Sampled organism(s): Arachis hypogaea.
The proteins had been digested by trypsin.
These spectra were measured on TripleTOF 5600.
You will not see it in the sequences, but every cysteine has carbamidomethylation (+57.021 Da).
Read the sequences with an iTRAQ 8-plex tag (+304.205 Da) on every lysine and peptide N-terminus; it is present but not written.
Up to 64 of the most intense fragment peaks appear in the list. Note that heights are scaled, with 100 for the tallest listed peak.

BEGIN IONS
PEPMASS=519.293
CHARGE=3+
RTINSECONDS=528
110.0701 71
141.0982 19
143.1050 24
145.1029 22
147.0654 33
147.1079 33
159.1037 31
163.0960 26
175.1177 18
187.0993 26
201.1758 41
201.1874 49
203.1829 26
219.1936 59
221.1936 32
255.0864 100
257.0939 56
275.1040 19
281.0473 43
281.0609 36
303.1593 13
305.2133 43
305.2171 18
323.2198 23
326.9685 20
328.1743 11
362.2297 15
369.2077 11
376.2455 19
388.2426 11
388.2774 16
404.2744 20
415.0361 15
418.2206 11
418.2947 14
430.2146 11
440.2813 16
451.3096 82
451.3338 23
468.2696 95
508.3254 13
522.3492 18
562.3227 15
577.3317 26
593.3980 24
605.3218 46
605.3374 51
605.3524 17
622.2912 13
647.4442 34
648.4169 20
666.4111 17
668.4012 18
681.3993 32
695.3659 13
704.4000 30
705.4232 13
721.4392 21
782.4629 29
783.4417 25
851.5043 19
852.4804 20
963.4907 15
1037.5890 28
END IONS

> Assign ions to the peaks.
y1 = 451.3096 | y2 = 522.3492 | y4 = 721.4392 | y5 = 852.4804 | b1 = 468.2696 | b2 = 605.3374 | b3 = 704.4000 | b4++ = 418.2206 | b5 = 963.4907 | a1 = 440.2813 | a2 = 577.3317 | imm(H) = 110.0701

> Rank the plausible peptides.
{"YHVMQAAK": "99%"}